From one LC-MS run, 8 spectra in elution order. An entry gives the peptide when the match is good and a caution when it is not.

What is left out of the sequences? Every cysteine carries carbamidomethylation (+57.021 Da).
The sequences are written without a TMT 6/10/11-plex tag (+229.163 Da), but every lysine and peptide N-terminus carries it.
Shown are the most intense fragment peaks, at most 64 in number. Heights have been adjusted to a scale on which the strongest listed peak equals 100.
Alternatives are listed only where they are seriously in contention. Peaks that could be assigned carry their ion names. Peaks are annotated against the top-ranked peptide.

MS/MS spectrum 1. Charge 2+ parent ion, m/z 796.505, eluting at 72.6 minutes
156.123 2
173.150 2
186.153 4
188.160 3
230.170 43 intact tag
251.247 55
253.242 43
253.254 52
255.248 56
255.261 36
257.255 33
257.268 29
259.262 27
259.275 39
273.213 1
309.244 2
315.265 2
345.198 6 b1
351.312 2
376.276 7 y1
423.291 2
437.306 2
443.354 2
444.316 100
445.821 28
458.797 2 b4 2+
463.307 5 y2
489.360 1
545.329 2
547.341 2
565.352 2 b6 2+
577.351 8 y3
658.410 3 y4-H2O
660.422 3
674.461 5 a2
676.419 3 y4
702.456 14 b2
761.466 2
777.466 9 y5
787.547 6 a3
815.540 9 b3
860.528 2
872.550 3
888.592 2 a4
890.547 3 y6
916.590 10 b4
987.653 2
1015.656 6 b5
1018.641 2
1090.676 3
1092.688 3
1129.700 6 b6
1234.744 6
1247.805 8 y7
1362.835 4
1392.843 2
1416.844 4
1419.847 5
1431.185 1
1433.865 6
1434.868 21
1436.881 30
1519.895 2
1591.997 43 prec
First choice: DKITVNSK
Probability correct: 90%
Molecular formula: C62[13C]12H129N14[15N]3O20
Monoisotopic mass: 1590.9913 Da
Intensity explained: 24%

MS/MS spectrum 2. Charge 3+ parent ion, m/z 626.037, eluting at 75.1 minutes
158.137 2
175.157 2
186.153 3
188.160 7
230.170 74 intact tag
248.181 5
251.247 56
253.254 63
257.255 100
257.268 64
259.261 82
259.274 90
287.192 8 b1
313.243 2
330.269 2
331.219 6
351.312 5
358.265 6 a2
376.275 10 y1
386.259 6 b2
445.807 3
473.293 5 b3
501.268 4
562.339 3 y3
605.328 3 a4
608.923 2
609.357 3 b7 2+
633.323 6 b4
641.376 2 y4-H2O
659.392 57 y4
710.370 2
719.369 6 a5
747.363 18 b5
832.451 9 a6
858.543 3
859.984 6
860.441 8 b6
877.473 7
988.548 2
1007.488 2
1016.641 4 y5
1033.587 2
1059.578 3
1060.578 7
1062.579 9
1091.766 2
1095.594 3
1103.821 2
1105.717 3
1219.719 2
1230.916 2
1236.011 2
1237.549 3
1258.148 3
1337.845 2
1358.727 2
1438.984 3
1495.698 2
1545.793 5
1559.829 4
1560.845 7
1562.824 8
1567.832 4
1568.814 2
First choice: GVSCNIKPGEK
Probability correct: 99%
Molecular formula: C73[13C]12H145N18[15N]3O23S
Monoisotopic mass: 1875.0857 Da
Intensity explained: 28%

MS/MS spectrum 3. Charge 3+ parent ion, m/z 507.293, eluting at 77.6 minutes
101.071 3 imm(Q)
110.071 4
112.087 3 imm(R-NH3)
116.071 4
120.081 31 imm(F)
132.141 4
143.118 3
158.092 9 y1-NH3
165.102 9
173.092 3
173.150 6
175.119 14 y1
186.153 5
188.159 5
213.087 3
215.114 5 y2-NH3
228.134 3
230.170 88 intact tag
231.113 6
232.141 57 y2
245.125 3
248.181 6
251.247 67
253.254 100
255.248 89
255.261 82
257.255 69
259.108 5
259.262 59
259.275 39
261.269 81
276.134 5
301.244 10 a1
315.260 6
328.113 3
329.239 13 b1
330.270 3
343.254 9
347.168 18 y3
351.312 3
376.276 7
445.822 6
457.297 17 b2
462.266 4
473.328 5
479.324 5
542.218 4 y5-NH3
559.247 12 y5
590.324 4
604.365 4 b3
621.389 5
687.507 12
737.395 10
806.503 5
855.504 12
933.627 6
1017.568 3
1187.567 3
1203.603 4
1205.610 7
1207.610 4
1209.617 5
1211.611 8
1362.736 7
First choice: VQFKPDDGR
Probability correct: 99%
Molecular formula: C62[13C]8H112N16[15N]2O19
Monoisotopic mass: 1518.8560 Da
Intensity explained: 26%

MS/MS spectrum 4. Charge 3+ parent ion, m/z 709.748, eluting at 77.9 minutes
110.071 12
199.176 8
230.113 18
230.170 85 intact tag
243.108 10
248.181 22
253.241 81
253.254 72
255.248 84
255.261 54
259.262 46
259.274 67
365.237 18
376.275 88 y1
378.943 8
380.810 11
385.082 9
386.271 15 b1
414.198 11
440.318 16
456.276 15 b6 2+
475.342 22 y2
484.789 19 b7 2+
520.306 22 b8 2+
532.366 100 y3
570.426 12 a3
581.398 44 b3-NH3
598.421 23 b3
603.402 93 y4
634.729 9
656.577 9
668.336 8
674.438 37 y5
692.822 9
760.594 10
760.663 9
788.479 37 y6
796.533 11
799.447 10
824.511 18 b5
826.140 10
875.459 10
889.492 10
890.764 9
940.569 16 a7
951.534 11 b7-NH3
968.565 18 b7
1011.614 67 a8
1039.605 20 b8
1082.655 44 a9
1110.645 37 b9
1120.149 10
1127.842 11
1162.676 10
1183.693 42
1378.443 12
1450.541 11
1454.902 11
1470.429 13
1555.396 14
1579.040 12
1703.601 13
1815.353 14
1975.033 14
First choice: RVIPESGAATQNAAGVK
Probability correct: 99%
Molecular formula: C86[13C]8H161N25[15N]2O28
Monoisotopic mass: 2126.2213 Da
Intensity explained: 50%

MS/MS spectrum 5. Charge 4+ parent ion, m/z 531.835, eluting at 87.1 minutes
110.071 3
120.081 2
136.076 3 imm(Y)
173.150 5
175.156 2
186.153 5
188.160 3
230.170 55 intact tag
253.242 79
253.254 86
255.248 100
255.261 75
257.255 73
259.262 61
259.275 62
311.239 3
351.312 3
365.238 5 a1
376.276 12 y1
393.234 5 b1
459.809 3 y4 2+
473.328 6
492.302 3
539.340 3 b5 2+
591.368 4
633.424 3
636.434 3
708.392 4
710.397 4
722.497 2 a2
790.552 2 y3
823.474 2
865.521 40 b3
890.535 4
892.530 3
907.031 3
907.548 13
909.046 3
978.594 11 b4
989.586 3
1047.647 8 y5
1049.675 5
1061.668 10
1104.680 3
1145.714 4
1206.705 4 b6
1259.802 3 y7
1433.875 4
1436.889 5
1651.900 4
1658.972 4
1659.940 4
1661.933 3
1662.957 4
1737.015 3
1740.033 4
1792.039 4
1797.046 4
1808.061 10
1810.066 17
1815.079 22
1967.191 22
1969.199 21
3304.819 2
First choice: YKDLVEQGKK
Probability correct: 90%
Molecular formula: C86[13C]16H170N18[15N]4O25
Monoisotopic mass: 2123.3126 Da
Intensity explained: 17%

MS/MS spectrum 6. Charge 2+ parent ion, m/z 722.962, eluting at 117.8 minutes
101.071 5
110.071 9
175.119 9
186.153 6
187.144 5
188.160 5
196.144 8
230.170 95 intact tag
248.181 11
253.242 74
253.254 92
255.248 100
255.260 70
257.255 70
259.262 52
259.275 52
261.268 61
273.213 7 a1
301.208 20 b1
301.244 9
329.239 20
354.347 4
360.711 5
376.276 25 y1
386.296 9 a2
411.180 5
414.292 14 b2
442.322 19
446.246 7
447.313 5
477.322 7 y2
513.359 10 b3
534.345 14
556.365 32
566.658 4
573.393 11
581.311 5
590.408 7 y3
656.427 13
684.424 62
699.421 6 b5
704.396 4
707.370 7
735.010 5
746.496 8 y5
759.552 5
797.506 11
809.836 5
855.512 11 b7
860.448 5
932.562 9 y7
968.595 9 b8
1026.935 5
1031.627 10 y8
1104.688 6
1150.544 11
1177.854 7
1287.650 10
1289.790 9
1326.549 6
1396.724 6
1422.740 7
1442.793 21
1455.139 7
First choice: ALVGEGVLTK
Probability correct: 90%
Molecular formula: C60[13C]8H119N13[15N]2O18
Monoisotopic mass: 1443.9067 Da
Intensity explained: 20%

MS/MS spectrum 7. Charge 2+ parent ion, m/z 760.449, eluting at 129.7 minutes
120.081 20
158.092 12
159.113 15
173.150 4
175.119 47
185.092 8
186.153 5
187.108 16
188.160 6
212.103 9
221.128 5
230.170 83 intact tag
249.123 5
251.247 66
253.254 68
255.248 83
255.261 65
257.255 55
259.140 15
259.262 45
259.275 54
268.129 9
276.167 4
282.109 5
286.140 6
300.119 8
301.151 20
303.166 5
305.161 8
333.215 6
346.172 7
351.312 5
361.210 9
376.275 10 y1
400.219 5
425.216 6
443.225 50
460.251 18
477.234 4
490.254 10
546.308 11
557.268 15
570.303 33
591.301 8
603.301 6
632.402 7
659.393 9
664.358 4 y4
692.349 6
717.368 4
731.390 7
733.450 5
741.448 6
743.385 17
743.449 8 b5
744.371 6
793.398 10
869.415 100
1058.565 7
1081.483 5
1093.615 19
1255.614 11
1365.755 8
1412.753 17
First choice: VSVLDLCAGK
Probability correct: 55%
Competing matches: something unlisted (45%)
Likely co-fragmented peptide: METTTFKDPSDFTFR/3 at m/z 761.06, with y1 175.119, b2 490.254, y4 570.303, b3 591.301, b4 692.349, b5 793.398, y7 869.415, b8 1412.753

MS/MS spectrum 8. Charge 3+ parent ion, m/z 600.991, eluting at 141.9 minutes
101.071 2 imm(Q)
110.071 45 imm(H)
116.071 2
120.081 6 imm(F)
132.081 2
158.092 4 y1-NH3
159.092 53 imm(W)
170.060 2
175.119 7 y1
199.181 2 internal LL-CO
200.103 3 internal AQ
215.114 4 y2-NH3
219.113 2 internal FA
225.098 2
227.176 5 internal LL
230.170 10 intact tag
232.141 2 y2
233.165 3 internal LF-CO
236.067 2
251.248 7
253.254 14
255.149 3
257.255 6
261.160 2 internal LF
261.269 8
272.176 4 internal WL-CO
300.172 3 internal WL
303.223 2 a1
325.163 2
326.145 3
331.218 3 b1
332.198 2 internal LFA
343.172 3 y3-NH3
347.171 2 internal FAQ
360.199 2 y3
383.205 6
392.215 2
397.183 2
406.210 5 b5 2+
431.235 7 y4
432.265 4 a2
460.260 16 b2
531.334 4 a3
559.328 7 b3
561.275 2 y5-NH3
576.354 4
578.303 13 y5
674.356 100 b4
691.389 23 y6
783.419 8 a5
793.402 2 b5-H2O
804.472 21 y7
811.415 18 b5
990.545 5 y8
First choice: TEVDHWLLFAQGR
Probability correct: 99%
Molecular formula: C80[13C]4H126N21[15N]O22
Monoisotopic mass: 1799.9522 Da
Intensity explained: 86%

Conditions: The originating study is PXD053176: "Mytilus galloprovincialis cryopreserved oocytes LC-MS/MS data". Sample from Mytilus galloprovincialis. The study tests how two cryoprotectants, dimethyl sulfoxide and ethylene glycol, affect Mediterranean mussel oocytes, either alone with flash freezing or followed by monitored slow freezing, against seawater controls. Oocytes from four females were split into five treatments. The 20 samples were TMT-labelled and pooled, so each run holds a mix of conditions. Experimental condition: material: oocytes; multiplexed conditions: seawater control, DMSO 1.5 M, ethylene glycol 1.5 M, each cryoprotectant with flash freezing or monitored slow freezing; fraction: 6. The proteins had been digested by trypsin. The mass spectrometer was LTQ Orbitrap Elite.